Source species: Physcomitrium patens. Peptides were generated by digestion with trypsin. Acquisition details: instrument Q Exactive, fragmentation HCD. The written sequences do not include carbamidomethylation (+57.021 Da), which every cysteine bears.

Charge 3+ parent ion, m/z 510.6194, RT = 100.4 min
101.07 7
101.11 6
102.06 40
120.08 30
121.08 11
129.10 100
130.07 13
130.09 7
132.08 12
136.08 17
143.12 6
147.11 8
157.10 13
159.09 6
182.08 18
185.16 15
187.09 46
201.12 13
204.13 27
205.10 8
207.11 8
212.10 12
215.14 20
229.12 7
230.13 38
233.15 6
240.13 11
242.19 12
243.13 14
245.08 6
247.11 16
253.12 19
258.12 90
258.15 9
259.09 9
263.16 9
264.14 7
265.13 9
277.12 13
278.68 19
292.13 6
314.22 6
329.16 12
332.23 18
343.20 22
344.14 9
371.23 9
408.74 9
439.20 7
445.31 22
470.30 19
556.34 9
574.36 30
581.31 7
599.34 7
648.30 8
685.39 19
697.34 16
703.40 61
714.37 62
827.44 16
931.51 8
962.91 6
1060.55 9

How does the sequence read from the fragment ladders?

From precursor m/z 510.6194 and charge 3+, the neutral mass comes to 1528.836 Da.

y series, read from the C-terminus, starting from water plus a proton (19.018):
y1 147.11: +128.09 = K
y2 204.13: +57.02 = G
y3 332.23: +128.10 = K
y4 445.31: +113.08 = L/I
y5 574.36: +129.05 = E
y6 703.40: +129.04 = E
y8 931.51: +228.11 = a gap, perhaps D + L/I, or E + V, or M + P
y9 1060.55: +129.04 = E
Going from the last y ion to the whole peptide (MH+): 469.29 = unidentified residues

b ions: N-terminus first, starting mass one proton (1.007):
b2 258.15: +257.14 = a gap, perhaps E + K, or R + T
b3 371.23: +113.08 = L/I
b4 470.30: +99.07 = V
b5 599.34: +129.04 = E
b6 714.37: +115.03 = D
b7 827.44: +113.07 = L/I

Together the steps give <257.14>LVEDLEELKGK, with each open stretch written as its mass. Read L as L or I.

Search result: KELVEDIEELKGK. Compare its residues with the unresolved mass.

- KE: calculated 257.138, observed 257.14
Total: 1528.835 Da calculated, 1528.836 Da from the precursor.

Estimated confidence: confident
Peak assignments: 101.11 a1+, 102.06 immonium E, 129.10 y1-H2O+, 130.09 y1-NH3+, 147.11 y1+, 204.13 y2+, 240.13 b2-H2O+, 258.15 b2+, 278.68 y5-H2O++, 314.22 y3-H2O+, 332.23 y3+, 343.20 y6-H2O++, 344.14 int(VED), 371.23 b3+, 408.74 y7++, 445.31 y4+, 470.30 b4+, 556.34 y5-H2O+, 574.36 y5+, 599.34 b5+, 685.39 y6-H2O+, 697.34 b6-NH3+, 703.40 y6+, 714.37 b6+, 827.44 b7+, 931.51 y8+, 1060.55 y9+